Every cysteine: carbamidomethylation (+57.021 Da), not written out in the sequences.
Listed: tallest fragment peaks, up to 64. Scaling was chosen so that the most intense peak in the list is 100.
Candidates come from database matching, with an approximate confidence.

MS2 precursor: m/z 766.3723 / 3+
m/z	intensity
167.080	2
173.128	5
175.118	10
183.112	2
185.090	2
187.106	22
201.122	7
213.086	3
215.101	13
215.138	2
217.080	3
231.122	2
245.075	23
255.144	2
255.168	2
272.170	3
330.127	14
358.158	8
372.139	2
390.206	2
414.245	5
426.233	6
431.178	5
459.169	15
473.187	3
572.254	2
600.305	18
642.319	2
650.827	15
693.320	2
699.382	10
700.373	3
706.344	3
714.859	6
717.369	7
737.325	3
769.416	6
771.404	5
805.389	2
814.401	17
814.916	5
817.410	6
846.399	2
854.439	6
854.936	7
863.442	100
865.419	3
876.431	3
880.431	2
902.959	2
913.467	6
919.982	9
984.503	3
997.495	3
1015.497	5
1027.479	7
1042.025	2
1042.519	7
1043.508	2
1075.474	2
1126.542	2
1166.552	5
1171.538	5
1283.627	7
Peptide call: KHPDADSLYVEEVDVGEAAPR
Conf.: very strong
Mods: none | Calculated monoisotopic mass: 2296.0972 Da | Matched intensity: 24% | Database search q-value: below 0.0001 | From protein: Aminoacyl tRNA synthase complex-interacting multifunctional protein 1 (Aimp1, P31230) | Residues: 165-185 | Species: Mus musculus | Neutral mass: 2296.095 Da | Residues the ladder does not order: K1-D6, S7-Y9, G16-E17
Peak assignments: [(175.118, "y1"), (255.144, "y2-NH3"), (272.170, "y2"), (358.158, "int(VEE)"), (414.245, "y4"), (473.187, "int(EEVD)"), (600.305, "y6"), (699.382, "y7"), (814.401, "y8"), (817.410, "y15^2+"), (846.399, "b8-H2O"), (913.467, "y9"), (1027.479, "b9"), (1042.519, "y10"), (1126.542, "b10"), (1171.538, "y11")]

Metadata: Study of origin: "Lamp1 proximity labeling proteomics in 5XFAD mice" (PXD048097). Sample organism: Mus musculus. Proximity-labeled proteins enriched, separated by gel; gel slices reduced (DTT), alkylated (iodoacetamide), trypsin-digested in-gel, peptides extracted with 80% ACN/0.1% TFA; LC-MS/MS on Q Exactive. Sample details: treatment: proximity labeling with Lamp1 bait. Protease for the digest: trypsin. Precursors were fragmented using HCD; instrument: Q Exactive.